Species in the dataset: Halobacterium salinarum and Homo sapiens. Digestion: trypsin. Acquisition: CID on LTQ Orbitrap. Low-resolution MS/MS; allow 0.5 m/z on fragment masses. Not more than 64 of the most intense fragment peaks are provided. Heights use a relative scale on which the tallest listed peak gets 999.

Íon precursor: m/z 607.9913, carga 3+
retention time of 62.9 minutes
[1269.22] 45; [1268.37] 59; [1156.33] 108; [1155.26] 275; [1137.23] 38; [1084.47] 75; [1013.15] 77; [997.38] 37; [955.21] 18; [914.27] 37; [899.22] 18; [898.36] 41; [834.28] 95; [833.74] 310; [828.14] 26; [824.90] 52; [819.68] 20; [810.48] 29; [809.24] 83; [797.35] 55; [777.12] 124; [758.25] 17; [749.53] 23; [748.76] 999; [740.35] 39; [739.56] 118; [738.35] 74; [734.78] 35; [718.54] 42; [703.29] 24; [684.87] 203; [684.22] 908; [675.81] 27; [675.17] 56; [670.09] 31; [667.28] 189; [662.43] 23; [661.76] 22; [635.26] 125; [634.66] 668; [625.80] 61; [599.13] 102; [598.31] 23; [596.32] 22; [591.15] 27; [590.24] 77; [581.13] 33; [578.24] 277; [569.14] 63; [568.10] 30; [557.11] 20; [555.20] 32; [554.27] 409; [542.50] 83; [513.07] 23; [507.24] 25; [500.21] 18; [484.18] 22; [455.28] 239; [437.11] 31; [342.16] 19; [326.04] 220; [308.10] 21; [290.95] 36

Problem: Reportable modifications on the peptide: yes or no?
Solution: Nope.

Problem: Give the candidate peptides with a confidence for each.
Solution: LDSALVDEAVAALVEGLH
Posterior probability: 99%

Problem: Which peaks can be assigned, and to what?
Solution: 748.76 = b(15)^2+, 684.22 = b(14)^2+, 634.66 = b(13)^2+, 554.27 = y(5), 833.74 = b(17)^2+, 578.24 = b(12)^2+, 1155.26 = b(12), 326.04 = y(3), 667.28 = y(6), 777.12 = b(16)^2+, 1156.33 = b(12) isotope, 599.13 = b(6), 809.24 = y(8), 542.50 = b(11)^2+, 1084.47 = b(11), 738.35 = y(7), 797.35 = y(16)^2+, 718.54 = y(14)^2+, 914.27 = b(9), 581.13 = b(6)-18, 555.20 = y(5) isotope, 437.11 = y(4)-18, 507.24 = b(10)^2+, 661.76 = y(13)^2+, 308.10 = y(3)-18, 500.21 = b(5)

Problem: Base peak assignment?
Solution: For m/z 748.76, the assignment is b(15)^2+: the first 15 residues (LDSALVDEAVAALVE), charge 2+.